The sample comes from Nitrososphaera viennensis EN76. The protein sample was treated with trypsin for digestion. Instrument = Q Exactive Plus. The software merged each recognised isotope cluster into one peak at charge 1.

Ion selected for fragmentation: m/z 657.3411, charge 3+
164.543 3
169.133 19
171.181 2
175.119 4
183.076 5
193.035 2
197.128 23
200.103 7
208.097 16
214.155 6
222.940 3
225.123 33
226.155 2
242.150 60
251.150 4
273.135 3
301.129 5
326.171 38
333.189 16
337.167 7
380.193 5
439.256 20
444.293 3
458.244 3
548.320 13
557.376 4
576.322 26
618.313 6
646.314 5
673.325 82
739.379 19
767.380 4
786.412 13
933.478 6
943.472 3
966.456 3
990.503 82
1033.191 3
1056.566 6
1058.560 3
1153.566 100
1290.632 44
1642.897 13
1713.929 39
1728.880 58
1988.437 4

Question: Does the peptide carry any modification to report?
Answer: The answer is no.

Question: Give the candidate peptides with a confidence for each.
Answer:
#1 IQPVELHYGFIPNEGTR - almost certain, 99%

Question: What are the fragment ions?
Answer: 169.133 (int(PV-CO)), 175.119 (y1), 197.128 (int(PV)), 214.155 (a2), 225.123 (b2-NH3), 242.150 (b2), 251.150 (int(LH)), 273.135 (int(HY-CO)), 301.129 (int(HY)), 326.171 (int(PVE)), 333.189 (y3), 337.167 (y6²⁺), 380.193 (int(ELH)), 439.256 (int(PVEL)), 458.244 (y8-H2O²⁺), 673.325 (y6), 739.379 (int(PVELHY)), 786.412 (y7), 933.478 (y8), 990.503 (y9), 1153.566 (y10), 1290.632 (y11), 1728.880 (y15)

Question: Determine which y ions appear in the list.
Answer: y1, y3, y6, y7, y8, y9, y10, y11 and y15.

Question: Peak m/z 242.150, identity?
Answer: m/z 242.150 is labelled b2, which refers to the first 2 residues (IQ), charge 1+.